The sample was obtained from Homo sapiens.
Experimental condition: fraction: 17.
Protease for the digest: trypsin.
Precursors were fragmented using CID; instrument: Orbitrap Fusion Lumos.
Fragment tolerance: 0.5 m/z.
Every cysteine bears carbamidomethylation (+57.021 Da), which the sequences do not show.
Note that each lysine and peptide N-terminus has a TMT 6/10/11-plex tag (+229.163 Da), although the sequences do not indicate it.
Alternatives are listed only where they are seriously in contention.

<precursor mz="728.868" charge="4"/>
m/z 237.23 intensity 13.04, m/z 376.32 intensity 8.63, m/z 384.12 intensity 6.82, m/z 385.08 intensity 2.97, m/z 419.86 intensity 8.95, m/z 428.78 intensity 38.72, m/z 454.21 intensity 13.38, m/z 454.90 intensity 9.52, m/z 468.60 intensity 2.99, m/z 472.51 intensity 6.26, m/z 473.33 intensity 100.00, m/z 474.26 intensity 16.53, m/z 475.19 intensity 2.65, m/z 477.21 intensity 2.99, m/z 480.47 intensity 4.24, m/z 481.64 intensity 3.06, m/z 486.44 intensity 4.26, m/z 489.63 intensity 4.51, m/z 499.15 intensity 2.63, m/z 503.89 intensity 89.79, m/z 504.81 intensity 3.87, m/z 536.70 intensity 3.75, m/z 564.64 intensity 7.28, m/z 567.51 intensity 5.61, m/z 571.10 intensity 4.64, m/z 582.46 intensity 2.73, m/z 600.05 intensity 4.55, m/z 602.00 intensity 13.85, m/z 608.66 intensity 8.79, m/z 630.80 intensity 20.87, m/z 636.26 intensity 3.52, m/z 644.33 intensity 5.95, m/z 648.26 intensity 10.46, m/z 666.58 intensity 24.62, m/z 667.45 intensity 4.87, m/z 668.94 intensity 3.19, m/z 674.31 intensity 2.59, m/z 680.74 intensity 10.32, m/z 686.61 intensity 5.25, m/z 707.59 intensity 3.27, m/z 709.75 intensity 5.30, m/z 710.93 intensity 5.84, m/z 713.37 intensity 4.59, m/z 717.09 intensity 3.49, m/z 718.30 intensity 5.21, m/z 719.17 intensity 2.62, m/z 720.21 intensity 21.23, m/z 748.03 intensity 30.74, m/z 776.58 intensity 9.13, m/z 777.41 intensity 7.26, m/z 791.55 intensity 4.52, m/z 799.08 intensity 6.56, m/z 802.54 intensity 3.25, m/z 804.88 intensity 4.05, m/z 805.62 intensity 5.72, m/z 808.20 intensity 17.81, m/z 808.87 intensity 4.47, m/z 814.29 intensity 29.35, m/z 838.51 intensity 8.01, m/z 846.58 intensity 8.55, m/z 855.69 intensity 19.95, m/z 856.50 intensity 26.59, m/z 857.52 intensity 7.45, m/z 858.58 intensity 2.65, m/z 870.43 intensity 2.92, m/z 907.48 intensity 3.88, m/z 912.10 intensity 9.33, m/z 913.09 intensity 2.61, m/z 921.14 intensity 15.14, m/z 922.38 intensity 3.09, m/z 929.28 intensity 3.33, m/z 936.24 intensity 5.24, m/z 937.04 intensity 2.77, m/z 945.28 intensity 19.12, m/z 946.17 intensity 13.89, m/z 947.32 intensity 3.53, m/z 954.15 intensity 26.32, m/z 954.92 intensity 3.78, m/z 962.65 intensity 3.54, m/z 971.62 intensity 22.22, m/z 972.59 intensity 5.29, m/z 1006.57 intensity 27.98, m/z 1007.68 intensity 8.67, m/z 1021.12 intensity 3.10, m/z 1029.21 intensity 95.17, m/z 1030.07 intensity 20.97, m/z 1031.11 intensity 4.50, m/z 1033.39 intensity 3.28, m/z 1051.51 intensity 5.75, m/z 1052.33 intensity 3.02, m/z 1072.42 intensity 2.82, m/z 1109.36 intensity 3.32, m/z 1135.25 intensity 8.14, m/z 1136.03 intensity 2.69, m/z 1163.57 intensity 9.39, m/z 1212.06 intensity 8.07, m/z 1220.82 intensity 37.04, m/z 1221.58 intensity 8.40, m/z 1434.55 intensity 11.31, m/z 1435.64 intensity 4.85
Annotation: 376.32: y1; 473.33: y2; 237.23: y2²⁺; 644.33: y4; 856.50: y6; 428.78: y6²⁺; 1072.42: y8; 791.55: y13²⁺; 954.15: y16²⁺; 480.47: b2; 567.51: b3; 907.48: b6; 454.21: b6²⁺; 1006.57: b7; 503.89: b7²⁺; 602.00: b9²⁺; 666.58: b10²⁺; 748.03: b11²⁺; 776.58: b12²⁺; 855.69: b14²⁺; 921.14: b15²⁺; 1029.21: b17²⁺; 1135.25: b19²⁺; 1163.57: b20²⁺; 1220.82: b21²⁺; 838.51: y6-H2O; 846.58: b14-H2O²⁺; 912.10: b15-H2O²⁺; 971.62: y7 or b16²⁺; 1212.06: b21-NH3²⁺ or b21-H2O²⁺; 474.26: y2 iso1; 857.52: y6 iso1; 1007.68: b7 iso1
Leading candidate: HISPDQVPVEYGGTMTDPDGNPK (prob. 99%)
Elemental formula: C121[13C]8H200N30[15N]2O42S | Monoisotopic mass: 2911.4428 Da | Matched intensity: 63% | Cleavages seen: 15 of 22 | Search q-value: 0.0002 | Source protein: SEC14-like protein 2 (SEC14L2, O76054) | Residues: 231-253 | Precursor neutral mass: 2911.443 Da